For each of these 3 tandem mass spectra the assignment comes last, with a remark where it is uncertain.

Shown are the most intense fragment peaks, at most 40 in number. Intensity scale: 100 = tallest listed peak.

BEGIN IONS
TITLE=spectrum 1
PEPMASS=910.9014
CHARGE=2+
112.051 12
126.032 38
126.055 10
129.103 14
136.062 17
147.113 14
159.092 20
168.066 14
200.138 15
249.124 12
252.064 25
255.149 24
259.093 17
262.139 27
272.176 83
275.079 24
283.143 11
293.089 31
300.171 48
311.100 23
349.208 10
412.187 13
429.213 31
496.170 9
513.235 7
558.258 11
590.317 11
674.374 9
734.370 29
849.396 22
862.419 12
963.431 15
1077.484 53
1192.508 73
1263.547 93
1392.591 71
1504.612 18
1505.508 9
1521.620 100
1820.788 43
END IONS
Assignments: 147.113 y1+, 262.139 y2+, 590.317 y6+, 734.370 y8+, 849.396 y9+, 963.431 y10+, 1077.484 y11+, 1192.508 y12+, 1263.547 y13+, 1392.591 y14+, 1521.620 y15+, 300.171 b2+, 429.213 b3+, 558.258 b4+, 129.103 y1-H2O+, 1504.612 y15-NH3+, 272.176 a2+, 1820.788 parent+, 259.093 internal EE, 159.092 imm(W)
Proposed peptide: WLEEADNNN[Deamidated]GSSGALDK
Posterior probability: 98%

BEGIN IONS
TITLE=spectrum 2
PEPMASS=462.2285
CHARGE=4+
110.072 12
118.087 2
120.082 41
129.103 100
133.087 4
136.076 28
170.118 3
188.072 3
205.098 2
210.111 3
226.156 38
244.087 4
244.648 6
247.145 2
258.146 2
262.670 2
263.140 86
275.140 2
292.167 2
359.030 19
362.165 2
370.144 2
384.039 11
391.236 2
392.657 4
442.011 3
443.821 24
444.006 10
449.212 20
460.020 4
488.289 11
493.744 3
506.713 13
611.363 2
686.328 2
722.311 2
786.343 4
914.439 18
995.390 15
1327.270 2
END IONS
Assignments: 263.140 y2+, 391.236 y3+, 488.289 y4+, 244.648 y4++, 292.167 b2+, 392.657 b6++, 506.713 b8++, 275.140 b2-NH3+, 686.328 b6-H3PO4+, 914.439 b8-H3PO4+, 995.390 b8-NH3+, 226.156 internal KP, 110.072 imm(H), 120.082 imm(F), 136.076 imm(Y)
Proposed peptide: KYSTS[Phospho]HLDAFKPKPF
Posterior probability: 40%
Also possible: KYS[Phospho]TSHLDAFKPKPF, 40%; KYST[Phospho]SHLDAFKPKPF, 15%
Positional isomers that this scan does not fully resolve.

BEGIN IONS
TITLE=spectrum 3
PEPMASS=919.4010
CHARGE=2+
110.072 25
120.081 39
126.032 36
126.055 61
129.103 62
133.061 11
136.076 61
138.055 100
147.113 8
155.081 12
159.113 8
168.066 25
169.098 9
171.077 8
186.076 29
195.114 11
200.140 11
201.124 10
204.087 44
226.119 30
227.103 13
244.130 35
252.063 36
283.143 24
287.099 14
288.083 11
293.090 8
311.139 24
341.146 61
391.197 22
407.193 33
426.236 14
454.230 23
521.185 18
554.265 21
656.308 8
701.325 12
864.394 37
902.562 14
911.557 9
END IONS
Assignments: 133.061 y1+, 521.185 y5+, 244.130 b2+, 391.197 b3+, 554.265 b4+, 701.325 b5+, 864.394 b6+, 287.099 y3-H2O+, 288.083 y3-NH3+, 226.119 b2-H2O+, 227.103 b2-NH3+, 341.146 internal PEN, 454.230 internal PENI, 120.081 imm(F), 136.076 imm(Y)
Proposed peptide: KDFYFYPENITN[Deamidated]GN[Deamidated]N
Posterior probability: 65%
Also possible: KDFYFYPENITN[Deamidated]GNN[Deamidated], 25%
Positional isomers that this scan does not fully resolve.

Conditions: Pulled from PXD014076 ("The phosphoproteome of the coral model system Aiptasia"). Sampled organism(s): Exaiptasia diaphana. Sample conditions: material: whole anemones; extract: TiO2 phosphopeptide enrichment after high pH fractionation. Protease for the digest: trypsin. Where isotope peaks gave a fragment's charge, it was converted to its singly charged m/z.